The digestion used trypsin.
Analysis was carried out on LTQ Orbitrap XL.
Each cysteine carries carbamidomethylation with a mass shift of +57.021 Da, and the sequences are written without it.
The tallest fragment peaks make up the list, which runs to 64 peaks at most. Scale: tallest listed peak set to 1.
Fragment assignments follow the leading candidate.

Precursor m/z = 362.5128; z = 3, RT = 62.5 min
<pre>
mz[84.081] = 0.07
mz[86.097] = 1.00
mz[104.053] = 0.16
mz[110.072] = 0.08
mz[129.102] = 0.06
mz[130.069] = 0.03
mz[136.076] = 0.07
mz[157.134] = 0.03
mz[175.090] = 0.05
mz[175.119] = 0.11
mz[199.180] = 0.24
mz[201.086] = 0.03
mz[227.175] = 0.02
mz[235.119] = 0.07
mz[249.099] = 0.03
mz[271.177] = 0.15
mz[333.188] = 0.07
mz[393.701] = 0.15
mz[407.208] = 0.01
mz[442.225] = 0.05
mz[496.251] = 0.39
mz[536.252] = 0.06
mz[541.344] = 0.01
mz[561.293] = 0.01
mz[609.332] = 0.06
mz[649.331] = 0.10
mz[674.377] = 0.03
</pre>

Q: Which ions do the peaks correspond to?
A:
ion	m/z
y1+	175.12
y3+	407.21
y4+	536.25
y5+	649.33
y6++	393.70
y7++	442.23
a2+	175.09
int. PH	235.12
Imm-L/I	86.10
Imm-M	104.05
Imm-H	110.07

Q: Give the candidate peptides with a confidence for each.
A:
1. MAPHIETMR | almost certain, 99%

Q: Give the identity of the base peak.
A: m/z 86.097 corresponds to Imm-L/I, i.e. the immonium ion of leucine or isoleucine.

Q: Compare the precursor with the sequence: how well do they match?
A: The calculated m/z comes out at 362.5125, for an error of +0.7 ppm.

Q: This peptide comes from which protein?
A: 2-C-methyl-D-erythritol 2,4-cyclodiphosphate synthase (ispF, Q88MF3), residues 105 to 113.

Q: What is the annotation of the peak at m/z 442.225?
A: The identity of the m/z 442.225 peak is y7++: the last 7 residues (PHIETMR), charge 2+.